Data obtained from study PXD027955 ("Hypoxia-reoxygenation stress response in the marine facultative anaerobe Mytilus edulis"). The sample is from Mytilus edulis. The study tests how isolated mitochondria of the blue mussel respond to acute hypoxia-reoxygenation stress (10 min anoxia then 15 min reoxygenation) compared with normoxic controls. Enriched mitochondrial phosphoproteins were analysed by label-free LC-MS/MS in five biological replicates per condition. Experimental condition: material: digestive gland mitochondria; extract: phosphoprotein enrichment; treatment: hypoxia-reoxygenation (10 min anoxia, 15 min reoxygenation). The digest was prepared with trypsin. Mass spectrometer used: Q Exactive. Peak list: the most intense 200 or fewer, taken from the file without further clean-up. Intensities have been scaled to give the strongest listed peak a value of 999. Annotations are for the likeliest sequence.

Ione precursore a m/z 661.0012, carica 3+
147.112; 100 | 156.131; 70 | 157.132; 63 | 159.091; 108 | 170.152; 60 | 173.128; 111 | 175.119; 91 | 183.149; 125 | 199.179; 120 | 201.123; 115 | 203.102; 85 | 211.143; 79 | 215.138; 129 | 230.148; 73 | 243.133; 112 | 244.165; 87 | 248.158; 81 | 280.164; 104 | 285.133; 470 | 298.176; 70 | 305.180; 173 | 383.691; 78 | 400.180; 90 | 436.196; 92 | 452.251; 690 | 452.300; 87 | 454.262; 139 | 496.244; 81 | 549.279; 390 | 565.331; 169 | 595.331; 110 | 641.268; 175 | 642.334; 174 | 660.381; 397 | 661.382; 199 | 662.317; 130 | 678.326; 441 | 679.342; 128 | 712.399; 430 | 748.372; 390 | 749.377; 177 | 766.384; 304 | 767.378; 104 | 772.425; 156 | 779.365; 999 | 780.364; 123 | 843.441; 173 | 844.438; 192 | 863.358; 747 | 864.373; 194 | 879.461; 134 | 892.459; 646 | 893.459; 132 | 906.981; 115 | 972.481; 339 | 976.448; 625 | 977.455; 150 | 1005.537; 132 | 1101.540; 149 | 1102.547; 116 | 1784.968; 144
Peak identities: y1 = 175.119 | y3 = 436.196 | y4 = 549.279 | y5 = 678.326 | y6 = 779.365 | y7 = 892.459 | y8 = 1005.537 | b8 = 863.358 | b9 = 976.448 | b6-H2O = 641.268 | y6 isotope = 780.364 | y7 isotope = 893.459 | b9 isotope = 977.455
ID: HGDVYSFGIILTELC[+57.0215]TR
Conf.: confident
Close rivals: -
Molecular formula: C88H137N23O27S; Error: +2.2 ppm; Explained intensity: 37%; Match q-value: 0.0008; Protein: Guanylate cyclase (MEDL_20073, A0A8S3RGD5); Position in protein: 1256-1272; Organism: Mytilus edulis; Residues the ladder does not order: H1-G8, C15-T16
Probable second peptide in the scan: FHPSPLSLEEMFLFGTK (3+), giving y1 = 147.112 | y2 = 248.158 | b2 = 285.133 | y3 = 305.180 | y4 = 452.251 | y5 = 565.331 | y6 = 712.399 | b7 = 766.384 | y7 = 843.441 | y8 = 972.481